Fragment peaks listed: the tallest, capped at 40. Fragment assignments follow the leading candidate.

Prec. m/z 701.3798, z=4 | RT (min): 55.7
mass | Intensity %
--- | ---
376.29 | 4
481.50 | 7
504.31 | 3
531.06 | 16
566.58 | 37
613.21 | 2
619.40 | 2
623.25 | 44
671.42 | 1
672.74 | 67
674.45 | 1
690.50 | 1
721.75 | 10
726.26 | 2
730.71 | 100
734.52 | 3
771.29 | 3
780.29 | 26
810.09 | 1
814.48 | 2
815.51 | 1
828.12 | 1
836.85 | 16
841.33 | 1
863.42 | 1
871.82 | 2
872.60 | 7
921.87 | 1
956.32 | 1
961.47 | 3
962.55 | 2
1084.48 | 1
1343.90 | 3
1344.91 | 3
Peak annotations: 376.29 y1, 504.31 y2, 619.40 y3, 734.52 y4, 730.71 y10^2+, 780.29 y11^2+, 836.85 y12^2+, 871.82 y13^2+, 814.48 b5, 961.47 b6, 531.06 b7^2+, 566.58 b8^2+, 1343.90 b10, 672.74 b10^2+, 721.75 y10-H2O^2+ or y10-NH3^2+, 815.51 b5 isotope, 962.55 b6 isotope
Best candidate: (tmt)-NIPPYFVALVPQEEELDDQK(tmt) (secure)
Modifications: a TMT 6/10/11-plex tag on the N-terminus and a TMT 6/10/11-plex tag on K20 | Elemental formula: C123[13C]8H202N26[15N]2O39 | Theoretical neutral mass: 2801.4893 Da | Mass error: +0.3 ppm | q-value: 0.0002 | Organism: Homo sapiens

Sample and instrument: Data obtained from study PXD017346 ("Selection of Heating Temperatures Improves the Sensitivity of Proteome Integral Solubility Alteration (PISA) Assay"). Species: Homo sapiens. Experimental condition: material: cell line lysate. Protein digestion was performed with trypsin. Mass spectrometer Orbitrap Fusion, fragmentation CID. Fragments were measured at unit resolution, so match them within 0.5 m/z.